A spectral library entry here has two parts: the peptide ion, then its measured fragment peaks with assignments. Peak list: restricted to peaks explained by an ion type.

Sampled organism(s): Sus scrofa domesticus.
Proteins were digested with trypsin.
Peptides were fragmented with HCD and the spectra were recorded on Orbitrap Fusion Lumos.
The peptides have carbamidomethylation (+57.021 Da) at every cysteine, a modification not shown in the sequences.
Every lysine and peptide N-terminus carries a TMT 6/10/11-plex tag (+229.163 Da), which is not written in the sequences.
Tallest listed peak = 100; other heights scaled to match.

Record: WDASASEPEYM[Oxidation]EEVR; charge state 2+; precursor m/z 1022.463
[136.075, 9] <imm. Y>,[158.092, 7] <y1-NH3+>,[175.119, 38] <y1+>
[199.107, 10] <internal-EP-CO>,[227.102, 27] <internal-EP>,[230.170, 100] <intact tag>
[257.160, 9] <y2-NH3+>,[274.187, 48] <y2+>,[388.254, 14] <a1+>
[390.165, 12] <internal-PEY>,[403.230, 14] <y3+>,[416.249, 19] <b1+>
[514.261, 15] <y4-H2O+>,[531.276, 74] <b2+>,[532.271, 9] <y4+>
[602.313, 24] <b3+>,[661.350, 10] <a4+>,[689.345, 30] <b4+>
[732.387, 8] <a5+>,[760.382, 20] <b5+>,[778.371, 17] <y6-CH4SO+>
[819.417, 8] <a6+>,[829.403, 12] <b6-H2O+>,[847.413, 22] <b6+>
[948.460, 17] <a7+>,[958.443, 13] <b7-H2O+>,[976.454, 45] <b7+>
[1004.465, 44] <y8-CH4SO+>,[1202.548, 12] <b9+>,[1291.577, 7] <y11-CH4SO+>
[1449.643, 16] <y13-CH4SO+>
Reliability: very high